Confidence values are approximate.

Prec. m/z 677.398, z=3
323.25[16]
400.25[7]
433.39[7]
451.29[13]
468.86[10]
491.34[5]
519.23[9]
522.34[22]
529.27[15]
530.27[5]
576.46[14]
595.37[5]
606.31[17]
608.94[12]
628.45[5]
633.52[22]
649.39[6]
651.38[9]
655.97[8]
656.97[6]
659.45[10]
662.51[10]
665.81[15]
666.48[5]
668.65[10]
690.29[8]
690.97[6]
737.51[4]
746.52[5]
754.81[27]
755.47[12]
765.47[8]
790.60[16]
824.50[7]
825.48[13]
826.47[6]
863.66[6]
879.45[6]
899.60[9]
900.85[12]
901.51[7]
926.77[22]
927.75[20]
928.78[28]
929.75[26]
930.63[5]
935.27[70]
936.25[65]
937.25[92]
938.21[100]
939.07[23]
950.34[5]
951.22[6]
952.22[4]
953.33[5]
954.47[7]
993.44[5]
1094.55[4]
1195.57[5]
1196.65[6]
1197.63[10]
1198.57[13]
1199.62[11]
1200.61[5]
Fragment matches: 451.29: y1 +K[+304.2071] | 522.34: y2 +A | 651.38: y3 +E | 765.47: y4 +N | 879.45: y5 +N | 993.44: y6 +N | 1094.55: y7 +T | 737.51: b1 +[+304.2071]-K[+304.2071] | 468.86: b3++ +QA | 519.23: b4++ +T | 576.46: b5++ +N | 633.52: b6++ +N | 690.29: b7++ +N | 754.81: b8++ +E | 790.60: b9++ +A
ID: [+304.2071]-K[+304.2071]QATNNNEAK[+304.2071]
Chance of being right: 99%
Competing matches: nothing close
PTMs: a TMTpro tag on the N-terminus, a TMTpro tag on K1 and a TMTpro tag on K10; Chemical formula: C68[13C]21H151N19[15N]6O27; Calculated monoisotopic mass: 2029.1738 Da; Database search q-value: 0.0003; Protein's organism: Homo sapiens

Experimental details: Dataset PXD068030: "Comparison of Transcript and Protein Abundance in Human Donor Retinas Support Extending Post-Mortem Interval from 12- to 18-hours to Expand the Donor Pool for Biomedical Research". Sample source (organism): Homo sapiens. Experimental condition: material: retina (macular punch inferior to fovea); mixed in multiplex: post-mortem interval 12 h and 18 h, 7 donors; fraction: high pH fraction 23% acetonitrile. Peptides were generated by digestion with trypsin. How were the spectra acquired? On Orbitrap Eclipse, using CID. Fragments were measured at unit resolution, so match them within 0.5 m/z.